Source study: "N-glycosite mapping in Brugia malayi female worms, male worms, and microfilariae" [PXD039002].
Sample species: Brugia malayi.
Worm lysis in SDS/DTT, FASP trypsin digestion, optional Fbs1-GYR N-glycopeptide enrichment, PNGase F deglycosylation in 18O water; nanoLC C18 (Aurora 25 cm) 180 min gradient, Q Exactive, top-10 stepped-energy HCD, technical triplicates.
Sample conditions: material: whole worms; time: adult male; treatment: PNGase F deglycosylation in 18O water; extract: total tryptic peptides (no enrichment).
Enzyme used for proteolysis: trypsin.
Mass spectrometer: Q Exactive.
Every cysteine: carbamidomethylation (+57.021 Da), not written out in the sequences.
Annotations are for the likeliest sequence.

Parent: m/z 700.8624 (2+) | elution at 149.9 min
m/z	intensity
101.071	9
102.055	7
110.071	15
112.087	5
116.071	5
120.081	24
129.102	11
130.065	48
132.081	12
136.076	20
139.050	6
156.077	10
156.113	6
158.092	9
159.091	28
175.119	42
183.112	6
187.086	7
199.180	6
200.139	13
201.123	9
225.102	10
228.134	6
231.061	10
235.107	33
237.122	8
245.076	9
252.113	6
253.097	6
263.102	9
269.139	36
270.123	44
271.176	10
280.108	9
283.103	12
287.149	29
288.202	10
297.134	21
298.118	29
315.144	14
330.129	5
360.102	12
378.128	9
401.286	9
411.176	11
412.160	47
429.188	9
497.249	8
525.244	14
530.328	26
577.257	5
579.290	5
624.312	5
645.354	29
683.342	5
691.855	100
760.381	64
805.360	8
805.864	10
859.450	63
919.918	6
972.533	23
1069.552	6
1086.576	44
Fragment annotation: 691.855 -> p-18(2+), 760.381 -> y6, 859.450 -> y7, 412.160 -> b3-17, 1086.576 -> y9, 175.119 -> y1, 298.118 -> b2-17, 645.354 -> y5, 287.149 -> a2, 159.091 -> W immonium, 530.328 -> y4, 972.533 -> y8, 297.134 -> b2-18, 525.244 -> b4-17, 315.144 -> b2, 200.139 -> int NL-28, 360.102 -> int DDE, 411.176 -> b3-18, 271.176 -> y2-17, 231.061 -> int DD, 288.202 -> y2, 245.076 -> int DE, 158.092 -> y1-17, 429.188 -> b3, 401.286 -> y3, 101.071 -> a1, 102.055 -> E immonium, 1069.552 -> y9-17, 228.134 -> int NL, 624.312 -> b5-17, 330.129 -> int VDD, 112.087 -> R-17 immonium
ID: QWNLVDDELLR
Confidence in the match: secure, 99%
Close rivals: none found
PTMs: none | Elemental formula: C62H97N17O20 | Calculated mass: 1399.7096 Da | Mass error: +0.5 ppm | Intensity explained: 63% | Bonds covered: 9 of 10 | Taxon: Brugia malayi | Stretches of unproven order: Q1-W2